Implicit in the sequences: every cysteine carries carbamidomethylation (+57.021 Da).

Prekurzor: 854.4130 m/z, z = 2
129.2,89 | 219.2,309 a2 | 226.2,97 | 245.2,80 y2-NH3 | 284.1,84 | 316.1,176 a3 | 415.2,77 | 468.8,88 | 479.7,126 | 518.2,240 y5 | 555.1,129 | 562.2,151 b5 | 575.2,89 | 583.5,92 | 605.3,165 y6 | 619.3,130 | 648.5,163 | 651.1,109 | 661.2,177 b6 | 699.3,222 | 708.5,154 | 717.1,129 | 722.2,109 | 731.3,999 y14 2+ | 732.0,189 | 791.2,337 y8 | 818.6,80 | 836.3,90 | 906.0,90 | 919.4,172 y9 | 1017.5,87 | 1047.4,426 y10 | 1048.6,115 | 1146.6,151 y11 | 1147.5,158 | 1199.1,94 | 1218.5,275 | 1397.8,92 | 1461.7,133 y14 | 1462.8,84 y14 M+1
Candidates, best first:
  M[Oxidation]VPM[Oxidation]AVQQSVSAANSR, good
Modifications: oxidation on M1 and oxidation on M4; Calculated mass: 1706.8080 Da; Bonds covered: 7 of 15; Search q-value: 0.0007; From protein: Programmed cell death 6-interacting protein (pdcd6ip, A0A8M2B6D5); Residues: 360-375

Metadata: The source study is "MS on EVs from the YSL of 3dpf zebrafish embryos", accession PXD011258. Organism: Danio rerio. Recorded for this sample: material: extracellular vesicles. Proteins were digested with trypsin. Mass spectrometer LTQ Orbitrap, fragmentation HCD. Expect fragment mass errors of up to 0.5 m/z.